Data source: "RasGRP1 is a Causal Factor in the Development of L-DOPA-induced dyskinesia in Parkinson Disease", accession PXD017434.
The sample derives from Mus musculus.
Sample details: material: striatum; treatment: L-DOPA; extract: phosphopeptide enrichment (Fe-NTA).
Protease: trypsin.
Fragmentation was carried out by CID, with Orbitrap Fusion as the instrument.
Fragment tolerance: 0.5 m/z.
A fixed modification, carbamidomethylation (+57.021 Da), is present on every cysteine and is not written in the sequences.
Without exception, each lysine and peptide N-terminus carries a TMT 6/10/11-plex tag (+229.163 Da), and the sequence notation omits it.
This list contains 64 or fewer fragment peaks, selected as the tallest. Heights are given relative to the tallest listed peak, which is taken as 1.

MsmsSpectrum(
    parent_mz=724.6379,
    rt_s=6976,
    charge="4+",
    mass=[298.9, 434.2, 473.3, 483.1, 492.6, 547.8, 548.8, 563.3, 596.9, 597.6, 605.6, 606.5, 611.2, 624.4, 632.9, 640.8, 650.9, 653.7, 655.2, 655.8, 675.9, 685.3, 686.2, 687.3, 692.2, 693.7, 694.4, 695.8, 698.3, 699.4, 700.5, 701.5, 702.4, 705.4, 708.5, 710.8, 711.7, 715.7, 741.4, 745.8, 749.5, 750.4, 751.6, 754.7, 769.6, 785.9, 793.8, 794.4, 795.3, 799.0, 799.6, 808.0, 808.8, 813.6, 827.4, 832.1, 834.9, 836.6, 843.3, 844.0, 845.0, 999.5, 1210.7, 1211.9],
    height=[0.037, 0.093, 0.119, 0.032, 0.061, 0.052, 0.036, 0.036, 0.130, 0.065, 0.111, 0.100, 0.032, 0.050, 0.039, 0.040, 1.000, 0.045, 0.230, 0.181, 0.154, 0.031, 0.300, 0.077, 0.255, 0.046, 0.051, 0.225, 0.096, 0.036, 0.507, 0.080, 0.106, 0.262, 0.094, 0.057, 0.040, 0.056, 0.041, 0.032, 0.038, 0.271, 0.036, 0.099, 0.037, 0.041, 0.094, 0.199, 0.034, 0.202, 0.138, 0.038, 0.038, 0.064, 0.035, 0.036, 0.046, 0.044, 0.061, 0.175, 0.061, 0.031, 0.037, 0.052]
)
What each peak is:
mz,ion
473.3,y2
650.9,y8++
655.2,b10++
686.2,y9++
793.8,y11++
1210.7,b9
Best hit: VADGQIS[Phospho]TEVSEAPVASDKPK, 75% or VADGQIST[Phospho]EVSEAPVASDKPK, 25%
The doubt is over which residue is modified.
Measured neutral mass: 2894.522 Da